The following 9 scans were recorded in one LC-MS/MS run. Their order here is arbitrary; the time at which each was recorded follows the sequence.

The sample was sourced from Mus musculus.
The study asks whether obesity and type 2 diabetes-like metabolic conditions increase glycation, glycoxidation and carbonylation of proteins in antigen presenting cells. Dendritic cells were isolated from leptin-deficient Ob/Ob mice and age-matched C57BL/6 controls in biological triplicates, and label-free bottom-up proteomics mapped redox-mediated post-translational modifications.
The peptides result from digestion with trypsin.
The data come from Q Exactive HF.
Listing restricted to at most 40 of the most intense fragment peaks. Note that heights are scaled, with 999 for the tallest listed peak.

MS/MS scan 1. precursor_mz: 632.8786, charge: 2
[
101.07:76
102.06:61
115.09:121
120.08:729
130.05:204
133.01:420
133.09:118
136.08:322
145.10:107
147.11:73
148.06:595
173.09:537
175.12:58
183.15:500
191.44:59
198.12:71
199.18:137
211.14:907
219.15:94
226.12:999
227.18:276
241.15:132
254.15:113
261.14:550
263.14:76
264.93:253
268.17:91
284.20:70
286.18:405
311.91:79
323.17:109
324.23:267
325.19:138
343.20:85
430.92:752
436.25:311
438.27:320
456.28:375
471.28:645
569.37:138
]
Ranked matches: {"TAILGLPQPLLE": "confident, 98%"}
Interpreted peaks:
101.07  Imm-Q
102.06  Imm-E
130.05  y1-H2O
145.10  a2
148.06  y1
173.09  b2
261.14  y2
268.17  b3-H2O
284.20  ILG internal
286.18  b3
323.17  PQP internal
324.23  PLL internal
436.25  LPQP internal
438.27  b5-H2O
456.28  b5
471.28  y4
569.37  b6
Retention time: 72.3 min

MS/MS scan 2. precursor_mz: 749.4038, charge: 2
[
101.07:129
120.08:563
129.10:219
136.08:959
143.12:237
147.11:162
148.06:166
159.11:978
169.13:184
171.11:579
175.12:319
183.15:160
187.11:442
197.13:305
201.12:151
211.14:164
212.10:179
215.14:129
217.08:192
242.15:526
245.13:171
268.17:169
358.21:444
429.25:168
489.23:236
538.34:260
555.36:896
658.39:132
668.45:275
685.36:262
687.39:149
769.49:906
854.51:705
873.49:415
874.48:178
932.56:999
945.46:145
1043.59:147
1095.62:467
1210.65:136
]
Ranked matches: {"SVTDYYTLPIGIR": "confident, 99%"}
Interpreted peaks:
136.08  Imm-Y
143.12  IG-CO internal
159.11  a2
171.11  IG internal
175.12  y1
183.15  LP-CO internal
187.11  b2
197.13  TL-H2O internal
201.12  VT internal
211.14  LP internal
215.14  TL internal
217.08  TD internal
268.17  PIG internal
538.34  y5-NH3
555.36  y5
668.45  y6
769.49  y7
932.56  y8
1095.62  y9
1210.65  y10
Retention time: 58.9 min

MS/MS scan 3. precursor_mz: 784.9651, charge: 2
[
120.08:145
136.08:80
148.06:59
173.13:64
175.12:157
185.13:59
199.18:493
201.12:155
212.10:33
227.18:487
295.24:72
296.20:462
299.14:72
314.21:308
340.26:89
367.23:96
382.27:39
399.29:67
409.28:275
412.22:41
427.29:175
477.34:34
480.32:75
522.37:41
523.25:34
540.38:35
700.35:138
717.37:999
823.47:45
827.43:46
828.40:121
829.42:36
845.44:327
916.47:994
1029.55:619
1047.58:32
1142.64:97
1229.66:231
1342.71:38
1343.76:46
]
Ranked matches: {"ILLSLLAQPSNLMR": "confident, 99%"}
Interpreted peaks:
173.13  LS-CO internal
175.12  y1
185.13  LA internal
199.18  a2
201.12  LS internal
227.18  b2
296.20  LLS-H2O internal
299.14  PSN internal
314.21  LLS internal
340.26  b3
399.29  a4
409.28  b4-H2O
412.22  PSNL internal
427.29  b4
522.37  b5-H2O
540.38  b5
700.35  y6-NH3
717.37  y6
827.43  y7-H2O
828.40  y7-NH3
845.44  y7
916.47  y8
1029.55  y9
1142.64  y10
1229.66  y11
Retention time: 70.9 min

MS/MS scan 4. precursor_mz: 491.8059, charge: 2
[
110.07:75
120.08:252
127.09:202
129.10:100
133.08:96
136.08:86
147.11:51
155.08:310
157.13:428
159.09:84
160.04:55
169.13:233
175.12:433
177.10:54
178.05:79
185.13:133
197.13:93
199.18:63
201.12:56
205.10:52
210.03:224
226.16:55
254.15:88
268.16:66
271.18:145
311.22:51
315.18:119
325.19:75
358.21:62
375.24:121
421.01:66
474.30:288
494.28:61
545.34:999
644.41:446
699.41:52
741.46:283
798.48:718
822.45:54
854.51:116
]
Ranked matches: {"ALGPVAVSLR": "confident, 99%"}
Interpreted peaks:
127.09  GP-CO internal
155.08  GP internal
157.13  a2
169.13  PV-CO internal
175.12  y1
185.13  b2
197.13  PV internal
201.12  SL internal
254.15  GPV internal
268.16  LGP internal
271.18  y2-NH3
325.19  GPVA internal
358.21  y3-NH3
375.24  y3
474.30  y4
545.34  y5
644.41  y6
741.46  y7
798.48  y8
Retention time: 41.9 min

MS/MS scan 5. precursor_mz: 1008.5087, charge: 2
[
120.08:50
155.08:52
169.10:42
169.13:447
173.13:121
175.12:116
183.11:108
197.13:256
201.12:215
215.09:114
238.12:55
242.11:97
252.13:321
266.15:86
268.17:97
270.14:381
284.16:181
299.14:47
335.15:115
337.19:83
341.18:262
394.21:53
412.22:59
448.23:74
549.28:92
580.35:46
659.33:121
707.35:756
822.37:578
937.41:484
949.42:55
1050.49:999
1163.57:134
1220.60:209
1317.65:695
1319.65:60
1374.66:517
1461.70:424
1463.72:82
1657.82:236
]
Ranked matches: {"VTSAPVSGPGILDDSATIC[Carbamidomethyl]R": "confident, 99%"}
Interpreted peaks:
155.08  GP internal
169.10  AP internal
169.13  PV-CO internal
173.13  a2
175.12  y1
183.11  b2-H2O
197.13  PV internal
201.12  b2
242.11  SGP internal
266.15  PVS-H2O internal
268.17  APV internal
270.14  b3-H2O
284.16  PVS internal
299.14  SGPG internal
335.15  y2
341.18  b4-H2O
448.23  y3
549.28  y4
659.33  y12++
707.35  y6
822.37  y7
937.41  y8
1050.49  y9
1163.57  y10
1220.60  y11
1317.65  y12
1374.66  y13
1461.70  y14
1657.82  y16
Retention time: 47.2 min

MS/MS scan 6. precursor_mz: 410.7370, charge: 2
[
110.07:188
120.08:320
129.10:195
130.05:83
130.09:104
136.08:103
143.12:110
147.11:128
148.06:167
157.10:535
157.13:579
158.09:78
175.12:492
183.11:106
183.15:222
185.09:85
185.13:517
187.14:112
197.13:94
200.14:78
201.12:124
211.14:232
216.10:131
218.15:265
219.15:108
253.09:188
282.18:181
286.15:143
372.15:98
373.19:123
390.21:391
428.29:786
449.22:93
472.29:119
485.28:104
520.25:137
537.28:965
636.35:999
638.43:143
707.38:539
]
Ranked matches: {"LAVFSQR": "confident, 99%"}
Interpreted peaks:
120.08  Imm-F
157.13  a2
158.09  y1-NH3
175.12  y1
185.13  b2
216.10  SQ internal
286.15  y2-NH3
373.19  y3-NH3
390.21  y3
520.25  y4-NH3
537.28  y4
636.35  y5
707.38  y6
Retention time: 27.3 min

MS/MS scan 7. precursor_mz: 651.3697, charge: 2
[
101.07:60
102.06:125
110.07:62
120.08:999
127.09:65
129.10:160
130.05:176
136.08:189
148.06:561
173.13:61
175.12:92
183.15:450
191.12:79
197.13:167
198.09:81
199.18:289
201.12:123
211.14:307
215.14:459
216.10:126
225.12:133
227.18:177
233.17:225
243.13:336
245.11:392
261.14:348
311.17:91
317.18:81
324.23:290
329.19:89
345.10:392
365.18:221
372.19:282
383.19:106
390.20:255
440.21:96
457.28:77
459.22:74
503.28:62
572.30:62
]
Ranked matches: {"EIFLSQPILLE": "confident, 99%"}
Interpreted peaks:
101.07  Imm-Q
102.06  a1
120.08  Imm-F
130.05  y1-H2O
148.06  y1
173.13  LS-CO internal
183.15  PI-CO internal
198.09  SQ-H2O internal
199.18  IL-CO internal
201.12  LS internal
211.14  PI internal
215.14  a2
216.10  SQ internal
225.12  b2-H2O
227.18  IL internal
243.13  b2
261.14  y2
324.23  PIL internal
372.19  b3-H2O
390.20  b3
503.28  b4
572.30  b5-H2O
Retention time: 73.6 min

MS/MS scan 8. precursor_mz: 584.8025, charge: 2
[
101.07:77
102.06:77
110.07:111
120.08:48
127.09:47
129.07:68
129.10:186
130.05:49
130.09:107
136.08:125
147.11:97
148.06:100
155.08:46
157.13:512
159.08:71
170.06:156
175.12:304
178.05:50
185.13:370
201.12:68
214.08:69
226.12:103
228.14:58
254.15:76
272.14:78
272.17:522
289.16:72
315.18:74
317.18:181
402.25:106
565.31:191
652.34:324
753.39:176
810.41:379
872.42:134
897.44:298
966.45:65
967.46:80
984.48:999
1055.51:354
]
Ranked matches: {"IASSGTSYLNR": "confident, 99%"}
Interpreted peaks:
136.08  Imm-Y
157.13  a2
159.08  AS internal
175.12  y1
185.13  b2
228.14  LN internal
254.15  b3-H2O
272.14  y2-NH3
289.16  y2
402.25  y3
565.31  y4
652.34  y5
753.39  y6
810.41  y7
897.44  y8
967.46  y9-NH3
984.48  y9
1055.51  y10
Retention time: 23.2 min

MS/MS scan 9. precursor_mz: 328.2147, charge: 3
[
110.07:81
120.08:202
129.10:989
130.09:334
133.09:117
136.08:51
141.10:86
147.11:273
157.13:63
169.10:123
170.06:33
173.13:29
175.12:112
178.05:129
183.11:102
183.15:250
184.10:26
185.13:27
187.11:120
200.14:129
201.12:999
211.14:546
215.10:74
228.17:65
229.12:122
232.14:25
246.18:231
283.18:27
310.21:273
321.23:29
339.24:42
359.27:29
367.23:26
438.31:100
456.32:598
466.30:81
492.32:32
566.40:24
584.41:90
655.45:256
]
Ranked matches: {"VDLAKPLVK": "confident, 99%"}
Interpreted peaks:
129.10  y1-H2O
130.09  y1-NH3
147.11  y1
187.11  a2
215.10  b2
228.17  y2-H2O
246.18  y2
310.21  PLV internal
339.24  KPL internal
359.27  y3
438.31  y4-H2O
456.32  y4
584.41  y5
655.45  y6
Retention time: 26.9 min